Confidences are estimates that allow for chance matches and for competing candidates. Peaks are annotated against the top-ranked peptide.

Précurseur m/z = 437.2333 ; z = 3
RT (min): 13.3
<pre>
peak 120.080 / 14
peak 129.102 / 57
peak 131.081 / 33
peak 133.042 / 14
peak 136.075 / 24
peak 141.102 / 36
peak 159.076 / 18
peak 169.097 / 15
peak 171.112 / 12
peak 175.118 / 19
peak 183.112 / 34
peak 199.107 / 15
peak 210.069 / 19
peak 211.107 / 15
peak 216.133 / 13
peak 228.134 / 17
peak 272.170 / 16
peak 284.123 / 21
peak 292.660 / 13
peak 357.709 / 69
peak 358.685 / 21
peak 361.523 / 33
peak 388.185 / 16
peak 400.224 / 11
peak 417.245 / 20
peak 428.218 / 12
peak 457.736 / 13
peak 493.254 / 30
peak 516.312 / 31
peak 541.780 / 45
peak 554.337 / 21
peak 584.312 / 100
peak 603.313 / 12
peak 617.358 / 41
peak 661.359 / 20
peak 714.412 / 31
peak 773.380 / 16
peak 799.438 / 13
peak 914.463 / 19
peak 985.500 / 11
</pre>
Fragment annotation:
ion	m/z
y1	175.12
y2	272.17
y5	584.31
y5^2	292.66
y7	799.44
y7^2	400.22
y8	914.46
y8^2	457.74
y9	985.50
y9^2	493.25
y10^2	541.78
y10^3	361.52
b2	228.13
b2-NH3	211.11
internal-PAD	284.12
ID: INPADSKPNTPR (confidence 0.99)
Modified residues: none | Calculated mass: 1308.6786 Da | Precursor mass error: -0.4 ppm | Bond coverage: 7 of 11 | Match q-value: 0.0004 | From protein: Serine/arginine-rich splicing factor 2 (LOC116296548, A0A6P8I620) | Location: 485-496 | Neutral mass: 1308.678 Da

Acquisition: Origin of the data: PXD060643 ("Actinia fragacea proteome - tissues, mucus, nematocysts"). The sample was obtained from Actinia fragacea. The sample: extract: SDT buffer protein extract, trypsin digest. The protein sample was treated with trypsin for digestion. Mass spectrometer used: Q Exactive HF.